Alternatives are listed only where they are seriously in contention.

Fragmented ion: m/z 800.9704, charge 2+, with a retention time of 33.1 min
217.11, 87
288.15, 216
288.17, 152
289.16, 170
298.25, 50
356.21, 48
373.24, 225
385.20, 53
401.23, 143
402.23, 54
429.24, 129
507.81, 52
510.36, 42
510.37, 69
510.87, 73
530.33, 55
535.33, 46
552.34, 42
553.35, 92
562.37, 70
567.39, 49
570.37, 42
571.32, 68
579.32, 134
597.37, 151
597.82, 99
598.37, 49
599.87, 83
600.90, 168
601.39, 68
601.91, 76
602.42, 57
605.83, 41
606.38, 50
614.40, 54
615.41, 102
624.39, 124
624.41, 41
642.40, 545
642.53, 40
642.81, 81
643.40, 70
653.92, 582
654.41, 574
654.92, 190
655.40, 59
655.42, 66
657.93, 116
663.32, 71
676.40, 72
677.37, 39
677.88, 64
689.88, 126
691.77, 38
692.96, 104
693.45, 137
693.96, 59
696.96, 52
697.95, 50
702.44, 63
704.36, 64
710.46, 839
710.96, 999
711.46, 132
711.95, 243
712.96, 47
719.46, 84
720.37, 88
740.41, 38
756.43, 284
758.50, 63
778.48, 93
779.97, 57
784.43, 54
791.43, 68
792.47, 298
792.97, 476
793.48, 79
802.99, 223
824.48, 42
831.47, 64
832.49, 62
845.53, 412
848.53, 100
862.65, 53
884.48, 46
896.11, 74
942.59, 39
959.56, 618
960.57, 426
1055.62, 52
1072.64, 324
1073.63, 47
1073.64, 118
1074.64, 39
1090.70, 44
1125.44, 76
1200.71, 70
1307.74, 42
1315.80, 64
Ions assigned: 710.46 [b13++], 959.56 [y8], 653.92 [b12++], 642.40 [b6], 960.57 [y8 isotope], 845.53 [y7], 1072.64 [y9], 756.43 [b7], 373.24 [a4], 288.15 [b3], 600.90 [y10++], 597.37 [b11++], 401.23 [b4], 624.39 [b6-H2O], 692.96 [y12++], 217.11 [b2], 1200.71 [y10], 402.23 [b4 isotope], 614.40 [a6], 1055.62 [y9-NH3], 1073.63 [y9 isotope], 942.59 [y8-NH3]
Candidate: TDAIKLNPRLAILY
ID confidence: 0.99
Modified residues: none
Molecular formula: C74H125N19O20
Monoisotopic mass: 1599.9348 Da
Mass error: -5.4 ppm
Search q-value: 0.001

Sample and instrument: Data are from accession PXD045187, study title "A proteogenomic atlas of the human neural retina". The material is from Homo sapiens. Experimental condition: material: neural retina; clinical group: healthy (no visual impairment). Proteins were proteolysed with chymotrypsin. MS used: timsTOF Pro 2. Expect fragment mass errors of up to 0.5 m/z.